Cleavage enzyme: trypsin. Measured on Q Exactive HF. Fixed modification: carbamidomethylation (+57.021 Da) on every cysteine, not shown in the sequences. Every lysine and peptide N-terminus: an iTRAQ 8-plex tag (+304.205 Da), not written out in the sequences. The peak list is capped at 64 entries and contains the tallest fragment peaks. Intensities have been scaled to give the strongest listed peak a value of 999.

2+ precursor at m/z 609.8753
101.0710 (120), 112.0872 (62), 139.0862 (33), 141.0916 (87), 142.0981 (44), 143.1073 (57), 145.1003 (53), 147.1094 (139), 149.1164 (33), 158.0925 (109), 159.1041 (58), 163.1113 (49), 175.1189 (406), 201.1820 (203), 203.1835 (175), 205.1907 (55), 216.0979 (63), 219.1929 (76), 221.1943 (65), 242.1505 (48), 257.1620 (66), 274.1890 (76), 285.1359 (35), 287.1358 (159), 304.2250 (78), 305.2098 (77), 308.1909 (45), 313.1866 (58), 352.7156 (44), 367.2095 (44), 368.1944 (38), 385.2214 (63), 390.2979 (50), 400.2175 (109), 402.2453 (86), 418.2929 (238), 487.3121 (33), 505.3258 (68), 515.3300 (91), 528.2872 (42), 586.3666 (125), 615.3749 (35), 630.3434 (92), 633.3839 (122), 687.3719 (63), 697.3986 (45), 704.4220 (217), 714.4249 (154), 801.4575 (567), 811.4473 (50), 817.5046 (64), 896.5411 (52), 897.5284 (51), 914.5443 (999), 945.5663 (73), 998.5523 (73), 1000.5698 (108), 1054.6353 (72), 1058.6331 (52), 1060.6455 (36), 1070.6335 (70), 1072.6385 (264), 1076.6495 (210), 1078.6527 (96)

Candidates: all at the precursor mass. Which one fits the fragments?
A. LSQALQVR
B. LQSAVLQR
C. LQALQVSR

Which one? A, LSQALQVR. Matched ions (b and y): 13 for A, 7 for B and 3 for C.

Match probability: 99%
Identified fragments: 101.0710 is imm Q; 112.0872 is imm R-17; 158.0925 is y1-17; 175.1189 is y1; 257.1620 is y2-17; 274.1890 is y2; 287.1358 is internal-SQA; 305.2098 is whole tag; 313.1866 is internal-QAL; 385.2214 is y3-17; 390.2979 is a1; 400.2175 is internal-SQAL; 402.2453 is y3; 418.2929 is b1; 505.3258 is b2; 515.3300 is y4; 586.3666 is y5; 615.3749 is b3-18; 633.3839 is b3; 697.3986 is y6-17; 704.4220 is b4; 714.4249 is y6; 801.4575 is y7; 817.5046 is b5; 945.5663 is b6